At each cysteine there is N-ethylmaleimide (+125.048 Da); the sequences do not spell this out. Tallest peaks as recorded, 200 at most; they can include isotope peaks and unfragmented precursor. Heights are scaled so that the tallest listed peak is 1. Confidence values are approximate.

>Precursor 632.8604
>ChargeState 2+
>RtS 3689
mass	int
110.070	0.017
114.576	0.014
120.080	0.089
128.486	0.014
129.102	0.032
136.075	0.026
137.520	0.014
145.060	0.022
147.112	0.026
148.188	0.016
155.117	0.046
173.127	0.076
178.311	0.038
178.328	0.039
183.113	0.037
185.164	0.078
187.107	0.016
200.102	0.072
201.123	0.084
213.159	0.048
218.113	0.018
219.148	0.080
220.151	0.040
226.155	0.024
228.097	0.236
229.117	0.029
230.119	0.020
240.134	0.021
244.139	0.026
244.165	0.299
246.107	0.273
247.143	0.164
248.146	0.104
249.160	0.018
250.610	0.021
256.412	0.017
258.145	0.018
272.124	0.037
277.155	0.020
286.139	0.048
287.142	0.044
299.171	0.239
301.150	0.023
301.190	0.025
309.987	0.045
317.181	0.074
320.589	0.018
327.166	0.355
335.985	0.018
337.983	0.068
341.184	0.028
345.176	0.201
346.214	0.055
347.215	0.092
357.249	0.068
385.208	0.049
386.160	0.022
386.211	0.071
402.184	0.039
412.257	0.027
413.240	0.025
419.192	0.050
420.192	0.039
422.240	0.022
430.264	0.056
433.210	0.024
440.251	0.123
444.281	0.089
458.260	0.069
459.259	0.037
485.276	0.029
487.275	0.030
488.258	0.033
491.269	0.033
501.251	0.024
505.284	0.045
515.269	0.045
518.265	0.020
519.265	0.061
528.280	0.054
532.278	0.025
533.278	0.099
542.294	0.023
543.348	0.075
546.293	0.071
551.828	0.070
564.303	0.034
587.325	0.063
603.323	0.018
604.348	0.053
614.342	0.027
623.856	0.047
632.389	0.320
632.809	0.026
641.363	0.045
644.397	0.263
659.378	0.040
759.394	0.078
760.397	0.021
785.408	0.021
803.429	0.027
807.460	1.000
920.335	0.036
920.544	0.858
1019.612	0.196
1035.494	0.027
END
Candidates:
1) SGTVIYTVSLPK | 0.99
Modifications: none
Molecular formula: C58H97N13O18
Backbone bonds with an ion: 10 of 11
Interpreted peaks: y7 (807.460); y8 (920.544); b4-H2O (327.166); y2 (244.165); b3 (246.107); y6 (644.397); b3-H2O (228.097); b4 (345.176); y9 (1019.612); b5-H2O (440.251); y4 (444.281); internal-TV (201.123); internal-VI-CO (185.164); internal-TV-CO (173.127); y5 (543.348); a4 (317.181); y10-H2O^2 (551.828); b5 (458.260); y3 (357.249); a5 (430.264); internal-VI (213.159); p-H2O^2 (623.856); b5+i (459.259); internal-TV-H2O (183.113); y1-H2O (129.102); b8-H2O (803.429); imm Y (136.075); y1 (147.112); y2-H2O (226.155); b2 (145.060); internal-GTV-H2O (240.134); internal-IY (277.155); a3 (218.113); internal-GTV (258.145); internal-IY-CO (249.160); internal-VS (187.107)

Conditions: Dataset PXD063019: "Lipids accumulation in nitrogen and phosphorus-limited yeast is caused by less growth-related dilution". The study's record names Yarrowia lipolytica and Rhodotorula toruloides. The sample: strain: IFO0880; material: cells; method: label-free data-dependent acquisition, Orbitrap Fusion Lumos. Digested with trypsin. The fragmentation method was HCD.